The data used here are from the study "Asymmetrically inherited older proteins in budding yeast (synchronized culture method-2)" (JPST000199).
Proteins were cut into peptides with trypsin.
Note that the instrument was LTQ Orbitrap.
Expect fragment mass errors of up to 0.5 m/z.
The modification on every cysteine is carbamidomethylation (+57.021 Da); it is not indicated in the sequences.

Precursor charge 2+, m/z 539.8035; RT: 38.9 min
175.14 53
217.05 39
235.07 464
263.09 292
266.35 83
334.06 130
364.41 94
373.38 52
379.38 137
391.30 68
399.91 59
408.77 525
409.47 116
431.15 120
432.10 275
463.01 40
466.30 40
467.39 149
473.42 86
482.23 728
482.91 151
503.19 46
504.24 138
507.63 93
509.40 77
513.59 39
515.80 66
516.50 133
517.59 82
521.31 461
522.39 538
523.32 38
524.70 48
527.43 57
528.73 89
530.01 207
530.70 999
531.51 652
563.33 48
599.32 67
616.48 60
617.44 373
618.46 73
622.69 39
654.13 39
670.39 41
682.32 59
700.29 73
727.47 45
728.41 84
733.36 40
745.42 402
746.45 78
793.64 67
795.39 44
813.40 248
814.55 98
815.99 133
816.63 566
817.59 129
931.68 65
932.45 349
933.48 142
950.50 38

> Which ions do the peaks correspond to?
mz,ion
266.35,y2+ +LK[Label:13C(6)]
379.38,y3+ +I
516.50,y4+ +H
617.44,y5+ +T
745.42,y6+ +Q
373.38,y6++
816.63,y7+ +A
408.77,y7++
482.23,y8++ +F
263.09,b2+ +DF
334.06,b3+ +A
563.33,b5+ +QT
700.29,b6+ +H
813.40,b7+ +I
599.32,y5-H2O+
727.47,y6-H2O+
728.41,y6-NH3+
364.41,y6-H2O++
473.42,y8-H2O++
682.32,b6-H2O+
795.39,b7-H2O+
235.07,a2+
530.70,parent-H2O++
618.46,y5+ isotope
746.45,y6+ isotope
814.55,b7+ isotope
817.59,y7+ isotope

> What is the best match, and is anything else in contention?
DFAQTHILK[Label:13C(6)]
Conf.: 99%